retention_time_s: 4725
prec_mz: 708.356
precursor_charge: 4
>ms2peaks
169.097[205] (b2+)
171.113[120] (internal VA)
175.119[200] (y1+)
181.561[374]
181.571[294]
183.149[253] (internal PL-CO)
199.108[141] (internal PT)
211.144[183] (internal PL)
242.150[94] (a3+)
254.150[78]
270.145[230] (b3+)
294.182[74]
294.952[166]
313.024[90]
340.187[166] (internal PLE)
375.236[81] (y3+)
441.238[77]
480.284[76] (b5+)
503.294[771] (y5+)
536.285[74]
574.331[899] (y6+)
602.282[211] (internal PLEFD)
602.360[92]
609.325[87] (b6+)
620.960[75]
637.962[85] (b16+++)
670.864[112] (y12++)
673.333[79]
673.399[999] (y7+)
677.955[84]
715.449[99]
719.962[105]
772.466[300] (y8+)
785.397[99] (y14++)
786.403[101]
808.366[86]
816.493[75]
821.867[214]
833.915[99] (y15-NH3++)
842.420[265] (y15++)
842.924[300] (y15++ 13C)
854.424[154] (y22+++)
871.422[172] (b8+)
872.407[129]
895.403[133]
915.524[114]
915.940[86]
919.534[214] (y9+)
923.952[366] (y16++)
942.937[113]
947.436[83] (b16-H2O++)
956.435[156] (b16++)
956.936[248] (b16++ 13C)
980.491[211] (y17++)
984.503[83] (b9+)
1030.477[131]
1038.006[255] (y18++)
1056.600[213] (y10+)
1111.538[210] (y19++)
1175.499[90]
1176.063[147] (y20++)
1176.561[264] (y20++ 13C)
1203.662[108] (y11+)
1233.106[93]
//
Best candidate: APTPLEFDIYNNDHFHFVVAGASLR (very strong)
Modified residues: none
Molecular formula: C131H188N34O37
Theoretical neutral mass: 2829.3875 Da
Intensity explained: 74%
Bond coverage: 19 of 24
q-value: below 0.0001
Protein: Ubiquitin-activating enzyme E1 1 (UBA1, P22515)
Residues: 714-738
Organism: Saccharomyces cerevisiae
Order not fixed by the main ion series: A1-P2, P4-L5, N12-D13, G21-A22, S23-L24

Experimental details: Organism of origin: Saccharomyces cerevisiae. Sample conditions: material: cells; medium: medium lacking leucine and uracil. Digestion enzyme: trypsin. These are HCD spectra acquired on Orbitrap Eclipse.